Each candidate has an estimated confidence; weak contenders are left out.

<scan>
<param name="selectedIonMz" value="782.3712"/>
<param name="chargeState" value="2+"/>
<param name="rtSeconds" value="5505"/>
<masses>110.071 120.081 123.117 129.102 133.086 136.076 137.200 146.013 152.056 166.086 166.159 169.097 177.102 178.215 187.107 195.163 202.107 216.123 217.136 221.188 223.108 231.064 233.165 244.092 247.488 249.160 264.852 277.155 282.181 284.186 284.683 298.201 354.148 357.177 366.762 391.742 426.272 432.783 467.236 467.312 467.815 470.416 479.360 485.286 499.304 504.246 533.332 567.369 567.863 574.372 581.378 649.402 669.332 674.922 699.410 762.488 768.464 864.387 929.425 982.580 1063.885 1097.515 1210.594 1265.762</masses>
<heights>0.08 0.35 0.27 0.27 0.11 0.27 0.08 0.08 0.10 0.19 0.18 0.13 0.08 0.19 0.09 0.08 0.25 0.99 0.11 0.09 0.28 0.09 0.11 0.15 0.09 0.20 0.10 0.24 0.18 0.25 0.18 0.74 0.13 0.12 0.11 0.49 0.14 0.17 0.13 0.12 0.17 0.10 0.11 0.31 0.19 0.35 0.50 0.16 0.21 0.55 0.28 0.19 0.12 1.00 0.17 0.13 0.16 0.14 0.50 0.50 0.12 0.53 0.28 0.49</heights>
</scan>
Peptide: DDTKPDGSLPAIMGF, 90%
Mods: none | Matched intensity: 16% | Cleavages seen: 6 of 14 | Source protein: Amine oxidase [flavin-containing] A (MAOA, P21397) | Taxon: Homo sapiens | Precursor neutral mass: 1562.728 Da
Ions assigned: immonium F at 120.08; y1 at 166.09; y2 at 223.11; b2 at 231.06; y3 at 354.15; y4 at 467.24; b9 at 929.43; b11 at 1097.52; b12 at 1210.59

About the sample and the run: The sample derives from Homo sapiens. Conditions of this sample: extract: HLA-I bound peptides (immunoprecipitation). Sample preparation did not include digestion with a protease. Data were collected with HCD fragmentation on Orbitrap Fusion Lumos.